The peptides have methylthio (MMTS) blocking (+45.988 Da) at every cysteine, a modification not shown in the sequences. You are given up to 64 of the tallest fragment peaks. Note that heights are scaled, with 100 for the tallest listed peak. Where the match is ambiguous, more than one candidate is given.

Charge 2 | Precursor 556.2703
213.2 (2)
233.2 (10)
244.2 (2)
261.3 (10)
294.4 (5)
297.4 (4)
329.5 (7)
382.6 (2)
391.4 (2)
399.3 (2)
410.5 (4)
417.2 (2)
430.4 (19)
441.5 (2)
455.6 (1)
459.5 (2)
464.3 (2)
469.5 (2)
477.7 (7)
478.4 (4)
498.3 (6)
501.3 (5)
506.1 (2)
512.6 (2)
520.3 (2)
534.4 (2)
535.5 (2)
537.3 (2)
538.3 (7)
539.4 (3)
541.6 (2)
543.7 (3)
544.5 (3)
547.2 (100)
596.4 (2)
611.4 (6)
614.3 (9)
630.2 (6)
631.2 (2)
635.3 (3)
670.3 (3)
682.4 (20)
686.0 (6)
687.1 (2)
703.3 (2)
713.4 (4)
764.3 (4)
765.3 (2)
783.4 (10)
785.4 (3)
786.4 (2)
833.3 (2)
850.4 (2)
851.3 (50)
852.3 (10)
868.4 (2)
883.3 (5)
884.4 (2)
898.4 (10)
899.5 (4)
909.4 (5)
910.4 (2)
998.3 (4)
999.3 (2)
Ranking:
- IFSEDEFPK | 0.99
Mods: none
Molecular formula: C52H74N10O17
Mass error: +2.4 ppm
Share of listed intensity explained: 46%
Cleavages seen: 4 of 8
From protein: Uncharacterized protein (BEMITA_LOCUS13240, A0A9P0AI06)
Protein positions: 213-221
Protein's organism: Bemisia tabaci
Precursor neutral mass: 1110.526 Da
Fragment annotation:
y4: 520.3
y5: 635.3
y6: 764.3
y7: 851.3
b2: 261.3
a2: 233.2
parent-H2O(2+): 547.2
y6+i: 765.3
y7+i: 852.3

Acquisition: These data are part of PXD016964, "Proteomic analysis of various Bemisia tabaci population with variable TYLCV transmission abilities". Organism(s): Bemisia tabaci. Experimental condition: material: whole adult insects; medium: cotton seedlings. Enzymatic digestion was performed using trypsin. Acquired on LTQ Orbitrap Velos. The fragment scans are low resolution (about ±0.5 m/z).